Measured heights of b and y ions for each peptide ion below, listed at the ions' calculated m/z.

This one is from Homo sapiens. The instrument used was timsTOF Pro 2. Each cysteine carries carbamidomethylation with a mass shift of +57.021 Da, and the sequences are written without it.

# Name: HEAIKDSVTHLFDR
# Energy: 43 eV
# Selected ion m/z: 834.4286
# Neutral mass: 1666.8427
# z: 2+
267.109 / 63% [b2]
338.146 / 48% [b3]
451.230 / 58% [b4]
550.298 / 80% [y4]
579.325 / 96% [b5]
694.352 / 62% [b6]
781.384 / 64% [b7]
788.405 / 65% [y6]
880.452 / 53% [b8]
887.473 / 51% [y7]
974.505 / 65% [y8]
981.500 / 34% [b9]
1089.532 / 100% [y9]
1118.559 / 84% [b10]
1217.627 / 71% [y10]
1231.643 / 10% [b11]
1330.711 / 56% [y11]
1401.749 / 43% [y12]
1493.738 / 44% [b13]
1530.791 / 45% [y13]
END

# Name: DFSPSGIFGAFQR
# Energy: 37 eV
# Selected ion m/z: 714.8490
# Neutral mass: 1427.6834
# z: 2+
263.103 / 23% [b2]
350.135 / 32% [b3]
450.246 / 28% [y3]
521.283 / 29% [y4]
578.305 / 51% [y5]
591.241 / 41% [b6]
704.325 / 34% [b7]
725.373 / 100% [y6]
838.457 / 24% [y7]
895.478 / 19% [y8]
979.452 / 11% [b10]
982.510 / 14% [y9]
1079.563 / 46% [y10]
1166.595 / 32% [y11]
END

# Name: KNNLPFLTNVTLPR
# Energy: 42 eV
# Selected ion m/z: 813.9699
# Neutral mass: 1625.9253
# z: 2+
385.256 / 73% [y3]
470.272 / 76% [b4]
567.325 / 98% [b5]
699.415 / 81% [y6]
714.393 / 50% [b6]
800.462 / 82% [y7]
827.477 / 43% [b7]
928.525 / 44% [b8]
1060.615 / 53% [y9]
1157.668 / 58% [y10]
1355.768 / 100% [b12]
1498.838 / 36% [y13]
END

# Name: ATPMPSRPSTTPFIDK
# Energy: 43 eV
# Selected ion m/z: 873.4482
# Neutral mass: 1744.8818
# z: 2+
262.140 / 90% [y2]
375.224 / 97% [y3]
619.345 / 87% [y5]
720.393 / 52% [y6]
925.456 / 100% [b9]
1026.504 / 33% [b10]
1127.551 / 72% [b11]
1345.711 / 52% [y12]
END